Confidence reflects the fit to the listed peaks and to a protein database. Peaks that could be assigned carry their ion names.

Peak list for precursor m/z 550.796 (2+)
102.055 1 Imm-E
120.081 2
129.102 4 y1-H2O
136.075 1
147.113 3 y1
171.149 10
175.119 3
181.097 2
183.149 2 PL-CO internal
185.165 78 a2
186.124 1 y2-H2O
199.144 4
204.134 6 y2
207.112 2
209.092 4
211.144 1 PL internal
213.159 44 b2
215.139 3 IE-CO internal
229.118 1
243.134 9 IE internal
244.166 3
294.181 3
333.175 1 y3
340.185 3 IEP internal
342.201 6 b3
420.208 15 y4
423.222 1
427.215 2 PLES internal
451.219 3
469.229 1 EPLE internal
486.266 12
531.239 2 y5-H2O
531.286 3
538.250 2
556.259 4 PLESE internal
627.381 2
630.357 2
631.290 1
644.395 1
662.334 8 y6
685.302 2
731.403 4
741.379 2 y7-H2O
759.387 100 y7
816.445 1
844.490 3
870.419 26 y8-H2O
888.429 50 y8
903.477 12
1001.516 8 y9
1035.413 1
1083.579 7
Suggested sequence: VIEPLESEGK, probability 0.50 or VLEPLESEGK, probability 0.50
The sequence fits with Ile and with Leu.
Neutral mass: 1099.577 Da

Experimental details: The sample was obtained from Nicotiana benthamiana. Digested with trypsin. Fragment m/z values are singly charged equivalents where a charge could be assigned, and as recorded otherwise.